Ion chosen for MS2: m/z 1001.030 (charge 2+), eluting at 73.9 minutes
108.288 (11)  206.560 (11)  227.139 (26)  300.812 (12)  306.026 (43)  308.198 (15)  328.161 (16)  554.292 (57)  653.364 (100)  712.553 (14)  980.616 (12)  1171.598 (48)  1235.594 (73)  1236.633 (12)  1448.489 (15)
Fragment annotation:
| m/z | ion |
|---|---|
| 653.364 | b6+ |
| 1235.594 | y10+ |
| 554.292 | b5+ |
| 227.139 | b2+ |
| 328.161 | int(VNN) |
| 308.198 | b3-H2O+ |
Leading candidate: (+26)-ISVNNVLPVFDNLM(ox)QQK (possible, 40%) / something unlisted (possible, 60%)
Precursor neutral mass: 2000.045 Da

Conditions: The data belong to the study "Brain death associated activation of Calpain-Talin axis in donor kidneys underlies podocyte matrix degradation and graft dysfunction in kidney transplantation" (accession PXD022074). The sample comes from Homo sapiens. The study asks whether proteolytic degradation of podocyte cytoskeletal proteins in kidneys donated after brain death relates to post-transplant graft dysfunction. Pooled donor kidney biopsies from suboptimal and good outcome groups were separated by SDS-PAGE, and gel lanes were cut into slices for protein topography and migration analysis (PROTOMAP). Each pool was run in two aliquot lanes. Proteins were digested with trypsin. The measurements were made on Q Exactive HF.